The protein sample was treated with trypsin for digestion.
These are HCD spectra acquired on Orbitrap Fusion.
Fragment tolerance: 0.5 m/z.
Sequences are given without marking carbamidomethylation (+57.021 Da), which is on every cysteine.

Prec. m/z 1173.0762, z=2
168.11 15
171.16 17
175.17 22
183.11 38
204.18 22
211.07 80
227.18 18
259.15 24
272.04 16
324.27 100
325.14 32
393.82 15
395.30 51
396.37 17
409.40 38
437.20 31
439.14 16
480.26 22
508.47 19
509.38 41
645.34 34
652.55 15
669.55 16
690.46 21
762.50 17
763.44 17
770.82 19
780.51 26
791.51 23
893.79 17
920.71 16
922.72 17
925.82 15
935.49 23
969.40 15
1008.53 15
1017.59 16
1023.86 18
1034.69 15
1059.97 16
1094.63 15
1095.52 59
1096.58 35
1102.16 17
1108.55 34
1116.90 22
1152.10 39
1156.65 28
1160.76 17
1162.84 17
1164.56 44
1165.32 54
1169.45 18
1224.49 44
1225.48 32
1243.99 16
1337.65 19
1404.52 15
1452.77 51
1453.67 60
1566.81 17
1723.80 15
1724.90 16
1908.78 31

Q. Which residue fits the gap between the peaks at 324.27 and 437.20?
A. The gap equals 112.93 and corresponds to leucine or isoleucine (L/I), which has a residue mass of 113.08.

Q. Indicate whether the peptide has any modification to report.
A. No, none.

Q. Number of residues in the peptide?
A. Its length is 22 residues.

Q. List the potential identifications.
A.
- IPLIANGTIDLECGSTTNNADR | confident

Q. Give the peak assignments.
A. 175.17: y1; 183.11: a2; 211.07: b2; 272.04: y2-H2O; 324.27: b3; 409.40: a4; 437.20: b4; 480.26: a5; 508.47: b5; 669.55: y12^2; 690.46: y6; 762.50: b8-H2O; 763.44: b8-NH3; 780.51: b8; 791.51: y7; 893.79: b9; 935.49: y9; 1008.53: b10; 1095.52: y10; 1096.58: y10 iso1; 1116.90: y21^2; 1164.56: p-H2O^2; 1224.49: y11; 1225.48: y11 iso1; 1337.65: y12; 1452.77: y13; 1723.80: y16; 1724.90: y16 iso1; 1908.78: y18